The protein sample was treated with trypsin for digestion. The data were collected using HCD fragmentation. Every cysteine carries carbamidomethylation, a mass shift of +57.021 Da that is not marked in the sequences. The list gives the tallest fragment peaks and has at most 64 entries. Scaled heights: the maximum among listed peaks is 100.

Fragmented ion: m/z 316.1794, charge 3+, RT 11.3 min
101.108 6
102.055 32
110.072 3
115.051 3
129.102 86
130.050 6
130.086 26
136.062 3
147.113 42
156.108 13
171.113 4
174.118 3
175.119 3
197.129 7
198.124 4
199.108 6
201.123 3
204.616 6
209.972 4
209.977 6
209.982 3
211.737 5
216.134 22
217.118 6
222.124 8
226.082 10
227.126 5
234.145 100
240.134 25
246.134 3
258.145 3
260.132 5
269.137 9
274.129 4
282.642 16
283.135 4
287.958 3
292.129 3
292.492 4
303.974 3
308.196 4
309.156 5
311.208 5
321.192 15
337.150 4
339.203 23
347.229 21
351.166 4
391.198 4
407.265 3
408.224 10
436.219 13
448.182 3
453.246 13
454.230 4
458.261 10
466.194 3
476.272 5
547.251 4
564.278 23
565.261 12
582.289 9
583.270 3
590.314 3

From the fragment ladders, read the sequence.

Precursor record: m/z 316.1794 | charge 3+ | neutral mass 945.516 Da.

y series from the C-terminal end, starting value H2O + H+ (19.018):
y1 147.113: +128.095 = K
y2 234.145: +87.032 = S
y3 347.229: +113.084 = L/I
y4 476.272: +129.043 = E
y5 590.314: +114.042 = N
Gap from the last y ion to MH+: 356.21 = a stretch of undetermined residues

These singly charged ions give only part of the sequence: [356.21 Da]NELSK. L is written for L/I.

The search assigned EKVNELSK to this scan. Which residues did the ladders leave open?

EKV weighs 356.206, for the gap of 356.21.
Whole peptide: calculated 945.513 Da, measured 945.516.

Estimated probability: 0.99
Peak labels: 101.108: immonium K | 102.055: a1 | 129.102: y1-18 | 130.086: y1-17 | 147.113: y1 | 174.118: y3^2 | 201.123: internal-LS | 216.134: y2-18 | 217.118: y2-17 | 227.126: b4-18^2 | 234.145: y2 | 240.134: b2-18 | 258.145: b2 | 339.203: b3-18 | 347.229: y3 | 453.246: b4-18 | 454.230: b4-17 | 458.261: y4-18 | 476.272: y4 | 582.289: b5-18 | 583.270: b5-17 | 590.314: y5